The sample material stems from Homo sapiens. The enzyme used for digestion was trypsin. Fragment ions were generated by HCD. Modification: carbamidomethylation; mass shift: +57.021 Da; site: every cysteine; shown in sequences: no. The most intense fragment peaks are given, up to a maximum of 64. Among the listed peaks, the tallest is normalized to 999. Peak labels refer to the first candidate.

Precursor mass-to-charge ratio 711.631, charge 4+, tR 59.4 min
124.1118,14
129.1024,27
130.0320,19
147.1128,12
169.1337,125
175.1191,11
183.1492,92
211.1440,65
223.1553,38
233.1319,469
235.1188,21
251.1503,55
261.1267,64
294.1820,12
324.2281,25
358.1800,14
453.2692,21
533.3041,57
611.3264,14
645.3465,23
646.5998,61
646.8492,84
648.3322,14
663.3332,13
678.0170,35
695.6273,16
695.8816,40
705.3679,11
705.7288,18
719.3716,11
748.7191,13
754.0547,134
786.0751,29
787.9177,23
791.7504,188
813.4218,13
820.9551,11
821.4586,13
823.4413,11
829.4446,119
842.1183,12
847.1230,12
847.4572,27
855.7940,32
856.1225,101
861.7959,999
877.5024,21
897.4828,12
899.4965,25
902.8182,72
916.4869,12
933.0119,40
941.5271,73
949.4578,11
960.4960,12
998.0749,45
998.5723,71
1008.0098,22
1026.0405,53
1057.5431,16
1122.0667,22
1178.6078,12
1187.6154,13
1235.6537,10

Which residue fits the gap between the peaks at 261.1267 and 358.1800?
The step is 97.0533; proline (P) has residue mass 97.0528 and matches it.

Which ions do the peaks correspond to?
175.1191 -> y(1) +R, 533.3041 -> y(5), 648.3322 -> y(6) +D, 719.3716 -> y(7) +A, 949.4578 -> y(9) +TE, 645.3465 -> y(12)²⁺ +ALR, 787.9177 -> y(14)²⁺ +RE, 916.4869 -> y(16)²⁺ +KE, 611.3264 -> y(16)³⁺, 678.0170 -> y(18)³⁺ +AE, 754.0547 -> y(20)³⁺ +EV, 791.7504 -> y(21)³⁺ +L, 829.4446 -> y(22)³⁺ +L, 861.7959 -> y(23)³⁺ +P, 646.5998 -> y(23)⁴⁺, 899.4965 -> y(24)³⁺ +L, 261.1267 -> b(2) +M(ox)L, 358.1800 -> b(3) +P, 1008.0098 -> y(18)-NH3²⁺, 1057.5431 -> y(19)-NH3²⁺, 1122.0667 -> y(20)-NH3²⁺, 1178.6078 -> y(21)-NH3²⁺, 294.1820 -> b(3)-CH4SO, 233.1319 -> a(2), 695.6273 -> parent-CH4SO⁴⁺, 183.1492 -> internal LP-CO, 211.1440 -> internal LP, 324.2281 -> internal LPL, 453.2692 -> internal PLLE, 646.8492 -> y(23)⁴⁺ isotope, 695.8816 -> parent-CH4SO⁴⁺ isotope

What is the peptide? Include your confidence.
M(ox)LPLLEVAEKEREALRTEADTISGR [99%]